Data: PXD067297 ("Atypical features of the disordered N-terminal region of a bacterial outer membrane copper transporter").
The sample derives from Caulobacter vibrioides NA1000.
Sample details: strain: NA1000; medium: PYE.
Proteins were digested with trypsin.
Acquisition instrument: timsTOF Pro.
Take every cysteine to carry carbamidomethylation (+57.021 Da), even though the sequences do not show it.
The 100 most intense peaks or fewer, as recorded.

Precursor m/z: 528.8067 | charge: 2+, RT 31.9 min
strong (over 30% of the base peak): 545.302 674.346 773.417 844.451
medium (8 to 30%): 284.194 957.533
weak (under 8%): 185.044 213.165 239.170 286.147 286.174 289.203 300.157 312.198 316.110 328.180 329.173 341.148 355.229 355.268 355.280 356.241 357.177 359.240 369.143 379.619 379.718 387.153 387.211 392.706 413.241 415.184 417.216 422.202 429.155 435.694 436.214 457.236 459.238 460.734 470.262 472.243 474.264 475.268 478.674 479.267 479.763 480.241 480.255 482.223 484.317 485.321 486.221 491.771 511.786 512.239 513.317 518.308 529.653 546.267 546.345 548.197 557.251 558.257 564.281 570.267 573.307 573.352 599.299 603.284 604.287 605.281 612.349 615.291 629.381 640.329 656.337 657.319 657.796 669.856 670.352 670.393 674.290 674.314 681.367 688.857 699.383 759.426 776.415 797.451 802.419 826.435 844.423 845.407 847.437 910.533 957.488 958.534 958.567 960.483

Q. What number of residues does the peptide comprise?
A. 10 residues.

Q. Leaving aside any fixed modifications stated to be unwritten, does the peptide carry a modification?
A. None.

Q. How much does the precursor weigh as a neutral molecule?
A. Applying (m/z − 1.00728) × 2 yields 1055.599 Da.

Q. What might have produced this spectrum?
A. VLAVEADALR
Certainty: 99%

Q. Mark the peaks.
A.
359.240 → y3
474.264 → y4
545.302 → y5
674.346 → y6
773.417 → y7
387.211 → y7²⁺
844.451 → y8
957.533 → y9
479.267 → y9²⁺
284.194 → b3
457.236 → y4-NH3
656.337 → y6-H2O
657.319 → y6-NH3
826.435 → y8-H2O
470.262 → y9-H2O²⁺
300.157 → int. AVE
387.153 → int. EADA
413.241 → int. LAVE
415.184 → int. VEAD
958.534 → y9 M+1

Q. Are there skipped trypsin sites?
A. Missed sites: 0.

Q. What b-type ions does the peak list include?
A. b3.